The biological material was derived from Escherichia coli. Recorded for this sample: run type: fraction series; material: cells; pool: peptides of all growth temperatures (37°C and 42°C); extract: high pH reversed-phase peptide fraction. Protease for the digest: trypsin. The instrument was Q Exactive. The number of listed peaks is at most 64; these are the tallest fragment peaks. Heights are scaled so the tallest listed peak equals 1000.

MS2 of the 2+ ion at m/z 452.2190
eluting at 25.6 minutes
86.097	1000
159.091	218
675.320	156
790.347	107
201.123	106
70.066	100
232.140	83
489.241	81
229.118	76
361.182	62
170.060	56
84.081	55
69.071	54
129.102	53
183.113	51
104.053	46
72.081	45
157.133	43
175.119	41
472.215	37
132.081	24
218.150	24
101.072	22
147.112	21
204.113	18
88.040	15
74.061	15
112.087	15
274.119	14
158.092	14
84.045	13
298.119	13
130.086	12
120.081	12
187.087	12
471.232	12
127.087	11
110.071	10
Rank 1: IDWQEGR
Confidence in the match: secure, 99%
Competing matches: none in contention
Modifications: none
Chemical formula: C39H58N12O13
Calculated mass: 902.4246 Da
Precursor error: -1.3 ppm
Intensity explained: 75%
Species: Escherichia coli
Neutral mass: 902.423 Da
Order taken from the database: none
Peak assignments:
- 175.119: y1
- 232.140: y2
- 361.182: y3
- 489.241: y4
- 675.320: y5
- 790.347: y6
- 229.118: b2
- 158.092: y1-NH3
- 471.232: y4-H2O
- 472.215: y4-NH3
- 201.123: a2
- 84.045: imm E-H2O
- 86.097: imm L/I
- 88.040: imm D
- 101.072: imm Q
- 112.087: imm R-NH3
- 159.091: imm W